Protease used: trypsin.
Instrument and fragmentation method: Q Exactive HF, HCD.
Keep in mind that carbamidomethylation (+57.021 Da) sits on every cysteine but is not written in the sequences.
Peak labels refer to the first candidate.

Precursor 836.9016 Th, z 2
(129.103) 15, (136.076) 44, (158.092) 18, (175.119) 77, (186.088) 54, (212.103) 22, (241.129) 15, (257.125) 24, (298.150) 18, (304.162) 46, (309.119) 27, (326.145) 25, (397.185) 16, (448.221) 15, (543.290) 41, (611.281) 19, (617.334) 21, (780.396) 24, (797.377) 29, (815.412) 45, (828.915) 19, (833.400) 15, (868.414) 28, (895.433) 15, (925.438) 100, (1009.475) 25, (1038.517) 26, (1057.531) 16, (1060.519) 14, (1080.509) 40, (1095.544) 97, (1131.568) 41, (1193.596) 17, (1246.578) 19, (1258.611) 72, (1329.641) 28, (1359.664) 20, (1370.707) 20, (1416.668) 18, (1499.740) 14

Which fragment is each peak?
175.119: y1, 448.221: y4, 611.281: y5, 797.377: y7, 868.414: y8, 925.438: y9, 1038.517: y10, 1095.544: y11, 1258.611: y12, 1329.641: y13, 1416.668: y14, 186.088: b2, 257.125: b3, 326.145: b4-H2O, 397.185: b5-H2O, 158.092: a2, 136.076: imm Y

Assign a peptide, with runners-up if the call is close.
- ANASAYGLGASVYTGDR | 0.99
Probable co-eluting peptide: YTSELANDYGNLASR, charge 2, m/z 837.39; its peaks: 617.334: y6, 780.396: y7, 895.433: y8, 1009.475: y9, 1080.509: y10, 1193.596: y11